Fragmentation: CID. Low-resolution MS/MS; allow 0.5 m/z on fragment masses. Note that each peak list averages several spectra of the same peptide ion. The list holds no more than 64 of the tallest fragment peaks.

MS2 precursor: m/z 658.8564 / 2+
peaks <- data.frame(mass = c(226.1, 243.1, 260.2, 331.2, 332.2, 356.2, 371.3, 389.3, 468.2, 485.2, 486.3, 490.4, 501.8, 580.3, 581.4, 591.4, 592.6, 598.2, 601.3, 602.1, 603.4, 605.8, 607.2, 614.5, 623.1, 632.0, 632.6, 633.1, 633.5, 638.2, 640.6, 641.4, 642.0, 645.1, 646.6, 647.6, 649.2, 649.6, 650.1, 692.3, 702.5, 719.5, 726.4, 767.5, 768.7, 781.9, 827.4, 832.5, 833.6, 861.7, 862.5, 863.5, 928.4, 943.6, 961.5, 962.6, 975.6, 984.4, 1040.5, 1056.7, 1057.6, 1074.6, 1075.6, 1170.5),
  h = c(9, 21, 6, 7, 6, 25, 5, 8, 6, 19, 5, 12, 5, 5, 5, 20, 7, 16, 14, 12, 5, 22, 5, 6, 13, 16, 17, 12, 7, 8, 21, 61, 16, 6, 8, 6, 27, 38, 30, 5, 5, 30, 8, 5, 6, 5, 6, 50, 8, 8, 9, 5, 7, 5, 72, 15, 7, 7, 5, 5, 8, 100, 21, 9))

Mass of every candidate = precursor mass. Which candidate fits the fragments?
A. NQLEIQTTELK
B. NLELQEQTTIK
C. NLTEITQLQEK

Candidate A, NQLEIQTTELK. How many b and y ions match? 18 for A, 6 for B and 3 for C.

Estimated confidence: 0.99
Explained peaks:
226.1,b2-NH3
243.1,b2
260.2,y2
356.2,b3
371.3,y3-H2O
389.3,y3
468.2,b4-NH3
485.2,b4
486.3,b4 iso1
490.4,y4
580.3,b5-H2O
581.4,b5-NH3
591.4,y5
592.6,y5 iso1
598.2,b5
649.6,p-H2O^2
719.5,y6
726.4,b6
827.4,b7
832.5,y7
833.6,y7 iso1
928.4,b8
943.6,y8-H2O
961.5,y8
962.6,y8 iso1
1040.5,b9-NH3
1056.7,y9-H2O
1057.6,b9 or y9-NH3
1074.6,y9
1075.6,y9 iso1
1170.5,b10